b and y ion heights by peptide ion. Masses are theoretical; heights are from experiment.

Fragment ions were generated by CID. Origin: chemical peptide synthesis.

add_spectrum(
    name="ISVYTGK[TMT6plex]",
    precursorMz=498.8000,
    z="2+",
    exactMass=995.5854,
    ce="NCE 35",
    peak_list=[(201.123,4,"b2"),(300.192,9,"b3"),(349.208,6,"y4^2"),(376.276,21,"y1"),(398.742,21,"y5^2"),(433.297,100,"y2"),(442.258,16,"y6^2"),(463.255,26,"b4"),(534.345,87,"y3"),(564.303,13,"b5"),(621.324,6,"b6"),(697.408,67,"y4"),(796.477,9,"y5"),(883.509,2,"y6")]
)

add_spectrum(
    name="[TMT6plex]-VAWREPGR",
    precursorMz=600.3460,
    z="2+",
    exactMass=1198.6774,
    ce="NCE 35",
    peak_list=[(175.119,9,"y1"),(329.193,100,"y3"),(371.732,6,"b4^2"),(400.276,12,"b2"),(400.712,5,"y6^2"),(436.230,22,"y7^2"),(458.236,11,"y4"),(484.779,9,"b6^2"),(513.290,12,"b7^2"),(614.337,4,"y5"),(742.456,17,"b4"),(800.416,9,"y6"),(871.499,100,"b5"),(1025.573,25,"b7")]
)

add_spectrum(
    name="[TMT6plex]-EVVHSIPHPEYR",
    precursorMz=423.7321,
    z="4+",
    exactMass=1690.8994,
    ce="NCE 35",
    peak_list=[(175.119,2,"y1"),(282.642,100,"y4^2"),(333.507,5,"y8^3"),(338.182,18,"y2"),(347.708,12,"b4^2"),(351.172,2,"y5^2"),(359.213,5,"b1"),(376.884,17,"b8^3"),(379.193,25,"y9^3"),(391.224,10,"b5^2"),(399.698,20,"y6^2"),(409.235,5,"b9^3"),(412.216,3,"y10^3"),(445.239,4,"y11^3"),(447.766,15,"b6^2"),(452.249,4,"b10^3"),(456.240,2,"y7^2"),(458.281,13,"b2"),(467.225,15,"y3"),(496.292,19,"b7^2"),(499.756,16,"y8^2"),(506.603,4,"b11^3"),(557.350,27,"b3"),(564.278,59,"y4"),(568.286,10,"y9^2"),(694.409,2,"b4"),(781.441,1,"b5"),(798.389,4,"y6"),(894.525,12,"b6")]
)

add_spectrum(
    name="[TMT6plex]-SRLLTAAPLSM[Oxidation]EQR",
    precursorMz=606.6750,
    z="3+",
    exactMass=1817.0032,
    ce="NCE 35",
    peak_list=[(303.178,60,"y2"),(436.282,40,"b6^2"),(438.716,20,"y7^2"),(471.800,60,"b7^2"),(520.327,20,"b8^2"),(576.869,40,"b9^2"),(579.255,60,"y4"),(620.385,20,"b10^2"),(758.424,100,"b12^2"),(822.453,20,"b13^2"),(876.424,40,"y7"),(942.593,20,"b7")]
)

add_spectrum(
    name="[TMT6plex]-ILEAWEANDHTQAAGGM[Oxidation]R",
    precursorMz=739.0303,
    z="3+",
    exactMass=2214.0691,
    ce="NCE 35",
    peak_list=[(436.197,18,"y4"),(507.234,18,"y5"),(578.271,27,"y6"),(585.381,27,"b3"),(656.418,36,"b4"),(704.857,27,"b10^2"),(706.330,100,"y7"),(755.380,36,"b11^2"),(807.378,45,"y8"),(815.855,18,"y15^2"),(819.410,18,"b12^2"),(842.497,27,"b5"),(854.928,18,"b13^2"),(880.376,9,"y16^2"),(890.447,36,"b14^2"),(944.437,9,"y9"),(971.540,45,"b6"),(1020.986,9,"b17^2"),(1042.577,18,"b7"),(1156.620,9,"b8"),(1271.647,36,"b9")]
)